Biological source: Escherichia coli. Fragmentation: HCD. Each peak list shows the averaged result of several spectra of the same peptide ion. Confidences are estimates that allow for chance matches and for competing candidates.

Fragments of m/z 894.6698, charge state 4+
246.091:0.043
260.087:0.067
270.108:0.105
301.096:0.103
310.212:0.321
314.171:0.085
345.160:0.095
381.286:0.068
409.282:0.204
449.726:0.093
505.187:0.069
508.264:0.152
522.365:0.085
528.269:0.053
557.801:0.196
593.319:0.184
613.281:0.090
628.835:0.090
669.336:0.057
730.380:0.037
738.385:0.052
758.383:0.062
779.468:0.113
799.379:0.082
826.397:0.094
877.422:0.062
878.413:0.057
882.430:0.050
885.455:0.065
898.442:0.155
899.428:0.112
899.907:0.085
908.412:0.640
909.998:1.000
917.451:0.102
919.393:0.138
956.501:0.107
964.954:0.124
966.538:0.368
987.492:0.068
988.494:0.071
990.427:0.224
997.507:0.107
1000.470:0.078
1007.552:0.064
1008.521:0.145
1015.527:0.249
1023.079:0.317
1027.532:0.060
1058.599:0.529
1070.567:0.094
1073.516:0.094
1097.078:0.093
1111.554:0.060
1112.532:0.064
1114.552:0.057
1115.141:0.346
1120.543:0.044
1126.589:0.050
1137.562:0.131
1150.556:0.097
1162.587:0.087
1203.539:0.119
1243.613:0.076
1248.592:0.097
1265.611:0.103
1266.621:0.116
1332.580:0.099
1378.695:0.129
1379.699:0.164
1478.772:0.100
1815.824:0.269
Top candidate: VVGTGC[Carbamidomethyl]ALSAVVAAC[Carbamidomethyl]C[Carbamidomethyl]ALPGDTLENVASAC[Carbamidomethyl]HWMK
Estimated confidence: probable
Close rivals: n/a
Monoisotopic mass: 3574.6499 Da; Share of listed intensity explained: 27%; Cleavages seen: 9 of 33; Residues whose order the peaks leave open: V1-L8, S9-V11, V12-C16, P19-L23, N25-V26, S28-K34
Explained peaks:
y16^2+: 908.412
y16: 1815.824
b11: 1015.527
y8: 990.427
b10-H2O: 898.442
y7: 919.393
y17^2+: 964.954
y10: 1203.539
b11-H2O: 997.507
PGD internal: 270.108
y11: 1332.580
C[Carbamidomethyl]AL internal: 345.160
PGDTLE internal: 613.281
y16-NH3^2+: 899.907
y18^2+: 1000.470
C[Carbamidomethyl]C[Carbamidomethyl]AL internal: 505.187
b8: 758.383